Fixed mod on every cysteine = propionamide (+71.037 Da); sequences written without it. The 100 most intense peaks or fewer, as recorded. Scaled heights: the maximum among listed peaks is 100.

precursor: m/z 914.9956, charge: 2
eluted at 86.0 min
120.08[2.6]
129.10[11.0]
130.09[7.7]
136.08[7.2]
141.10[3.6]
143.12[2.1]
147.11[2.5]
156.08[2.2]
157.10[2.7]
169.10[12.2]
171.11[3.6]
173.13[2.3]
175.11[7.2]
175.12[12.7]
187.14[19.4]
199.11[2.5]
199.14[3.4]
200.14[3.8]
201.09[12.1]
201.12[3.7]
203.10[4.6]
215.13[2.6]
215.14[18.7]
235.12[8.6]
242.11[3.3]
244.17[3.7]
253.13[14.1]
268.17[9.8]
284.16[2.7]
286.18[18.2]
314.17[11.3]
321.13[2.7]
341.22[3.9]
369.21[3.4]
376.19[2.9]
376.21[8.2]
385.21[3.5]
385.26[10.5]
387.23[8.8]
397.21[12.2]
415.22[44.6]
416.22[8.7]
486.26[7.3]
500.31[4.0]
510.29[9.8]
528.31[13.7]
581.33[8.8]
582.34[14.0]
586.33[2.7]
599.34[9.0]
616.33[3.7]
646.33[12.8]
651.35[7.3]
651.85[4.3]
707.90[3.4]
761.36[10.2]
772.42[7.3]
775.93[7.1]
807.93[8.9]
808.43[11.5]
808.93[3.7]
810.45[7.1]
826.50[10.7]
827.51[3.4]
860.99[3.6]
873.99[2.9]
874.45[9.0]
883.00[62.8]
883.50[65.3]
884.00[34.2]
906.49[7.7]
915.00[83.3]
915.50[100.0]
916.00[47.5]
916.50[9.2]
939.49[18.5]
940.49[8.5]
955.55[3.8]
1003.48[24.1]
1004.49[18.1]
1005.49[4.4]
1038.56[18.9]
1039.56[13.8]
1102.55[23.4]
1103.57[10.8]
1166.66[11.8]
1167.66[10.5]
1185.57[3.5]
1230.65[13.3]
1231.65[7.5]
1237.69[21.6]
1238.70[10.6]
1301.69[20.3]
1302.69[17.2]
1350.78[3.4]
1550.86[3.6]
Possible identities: {"TLAEIAKVELDNM[Oxidation]PLR": "99%"}
Mods: oxidation on M13
Chemical formula: C79H137N21O26S
Theoretical neutral mass: 1827.9764 Da
Mass error: +0.1 ppm
Matched intensity: 86%
From protein: Non-POU domain-containing octamer-binding protein (NONO, Q15233)
Protein positions: 120-135
Precursor neutral mass: 1827.977 Da
What each peak is:
mz,ion
175.12,y1
187.14,a2
200.14,int. AK
201.09,int. AE
215.14,b2
268.17,b3-H2O
286.18,b3
314.17,int. LAE
385.21,int. AEIA
385.26,y3
387.23,a4
397.21,b4-H2O
415.22,b4
416.22,b4 M+1
500.31,a5
510.29,b5-H2O
528.31,b5
581.33,b6-H2O
582.34,y5-CH4SO
599.34,b6
646.33,y5
651.35,y11²⁺
651.85,y11²⁺ M+1
707.90,y12²⁺
761.36,y6
772.42,y13²⁺
775.93,y14-CH4SO²⁺
807.93,y14²⁺
808.43,y14²⁺ M+1
808.93,y14²⁺ M+2
810.45,y7-CH4SO
826.50,b8
827.51,b8 M+1
874.45,y7
883.00,precursor-CH4SO²⁺
883.50,precursor-CH4SO²⁺ M+1
884.00,precursor-CH4SO²⁺ M+2
906.49,precursor-NH3²⁺
915.00,precursor²⁺
915.50,precursor²⁺ M+1
916.00,precursor²⁺ M+2
916.50,precursor²⁺ M+3
939.49,y8-CH4SO
940.49,y8-CH4SO M+1
955.55,b9
1003.48,y8
1004.49,y8 M+1
1005.49,y8 M+2
1038.56,y9-CH4SO
1039.56,y9-CH4SO M+1
1102.55,y9
1166.66,y10-CH4SO
1167.66,y10-CH4SO M+1
1230.65,y10
1231.65,y10 M+1
1237.69,y11-CH4SO
1238.70,y11-CH4SO M+1
1301.69,y11
1302.69,y11 M+1
1350.78,y12-CH4SO
1550.86,y14-CH4SO

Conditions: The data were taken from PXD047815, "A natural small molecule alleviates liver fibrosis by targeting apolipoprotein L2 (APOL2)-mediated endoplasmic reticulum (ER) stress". Taxon: Homo sapiens. Sample details: strain: LX-2; material: cell lysate; treatment: TGF-β1. The peptides result from digestion with trypsin. Fragmentation was carried out by HCD, with Q Exactive as the instrument.